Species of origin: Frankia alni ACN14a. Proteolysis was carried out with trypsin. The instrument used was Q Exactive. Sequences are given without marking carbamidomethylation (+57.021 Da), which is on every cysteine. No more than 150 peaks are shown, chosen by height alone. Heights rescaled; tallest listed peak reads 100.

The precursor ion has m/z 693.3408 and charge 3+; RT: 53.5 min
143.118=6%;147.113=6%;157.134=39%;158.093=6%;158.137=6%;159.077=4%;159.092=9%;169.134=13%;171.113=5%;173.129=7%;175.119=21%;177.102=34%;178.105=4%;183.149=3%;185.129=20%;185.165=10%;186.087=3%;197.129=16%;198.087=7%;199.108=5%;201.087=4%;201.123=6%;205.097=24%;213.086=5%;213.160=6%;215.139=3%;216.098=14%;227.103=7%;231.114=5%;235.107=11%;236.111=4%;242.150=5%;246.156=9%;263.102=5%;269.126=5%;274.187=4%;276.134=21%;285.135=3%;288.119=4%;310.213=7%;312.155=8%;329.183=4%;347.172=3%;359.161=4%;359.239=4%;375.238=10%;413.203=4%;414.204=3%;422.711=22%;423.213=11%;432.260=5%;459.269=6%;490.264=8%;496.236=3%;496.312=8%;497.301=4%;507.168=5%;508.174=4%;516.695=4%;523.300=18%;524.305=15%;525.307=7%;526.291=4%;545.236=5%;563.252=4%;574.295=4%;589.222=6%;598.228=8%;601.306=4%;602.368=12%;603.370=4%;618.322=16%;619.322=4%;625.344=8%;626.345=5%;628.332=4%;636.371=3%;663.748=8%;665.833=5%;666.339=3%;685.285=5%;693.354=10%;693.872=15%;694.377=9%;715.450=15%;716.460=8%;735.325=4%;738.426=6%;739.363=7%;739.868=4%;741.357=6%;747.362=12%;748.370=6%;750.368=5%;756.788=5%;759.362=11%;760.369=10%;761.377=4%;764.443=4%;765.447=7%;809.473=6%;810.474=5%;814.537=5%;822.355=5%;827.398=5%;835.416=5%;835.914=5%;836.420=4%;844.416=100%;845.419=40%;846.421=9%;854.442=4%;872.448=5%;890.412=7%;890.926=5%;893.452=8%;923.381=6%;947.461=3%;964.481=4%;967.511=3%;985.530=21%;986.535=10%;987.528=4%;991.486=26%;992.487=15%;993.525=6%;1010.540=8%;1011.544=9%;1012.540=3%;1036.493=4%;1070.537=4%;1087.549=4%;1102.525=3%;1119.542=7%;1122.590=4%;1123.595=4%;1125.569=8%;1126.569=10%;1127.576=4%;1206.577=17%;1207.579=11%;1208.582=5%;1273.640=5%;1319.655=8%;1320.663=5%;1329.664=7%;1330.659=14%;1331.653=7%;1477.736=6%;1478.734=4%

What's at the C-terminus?
Arginine [R].

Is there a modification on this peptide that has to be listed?
No, none.

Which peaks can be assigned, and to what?
175.119: y1; 274.187: y2; 375.238: y3; 490.264: y4; 618.322: y5; 747.362: y6; 844.416: y7; 422.711: y7^2+; 991.486: y8; 1119.542: y9; 1206.577: y10; 1319.655: y11; 205.097: b2; 276.134: b3; 347.172: b4; 563.252: b6; 759.362: b8; 872.448: b9; 1087.549: b11; 158.093: y1-NH3; 827.398: y7-NH3; 1102.525: y9-NH3; 545.236: b6-H2O; 741.357: b8-H2O; 854.442: b9-H2O; 177.102: a2; 169.134: internal PV-CO; 173.129: internal LS-CO; 185.165: internal VL-CO; 197.129: internal PV; 198.087: internal SQ-H2O; 199.108: internal PE-CO; 201.123: internal LS; 213.086: internal DP; 213.160: internal VL; 216.098: internal SQ; 227.103: internal PE; 288.119: internal ATD; 310.213: internal PVL; 312.155: internal DPV; 329.183: internal LSQ; 413.203: internal TDPV; 525.307: internal PVLSQ; 178.105: a2 isotope; 423.213: y7^2+ isotope; 619.322: y5 isotope; 748.370: y6 isotope; 760.369: b8 isotope; 761.377: b8 2nd isotope; 845.419: y7 isotope; 846.421: y7 2nd isotope; 992.487: y8 isotope; 1207.579: y10 isotope; 1208.582: y10 2nd isotope; 1320.663: y11 isotope

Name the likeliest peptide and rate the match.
{"GFAATDPVLSQFPEQDTVR": "90%"}
Another precursor seems to contribute: AIAGSAEFGFDSNALEHLAR (3+), giving 185.129: b2; 246.156: y2; 359.239: y3; 625.344: y5; 738.426: y6; 1010.540: y9; 1125.569: y10; 1329.664: y12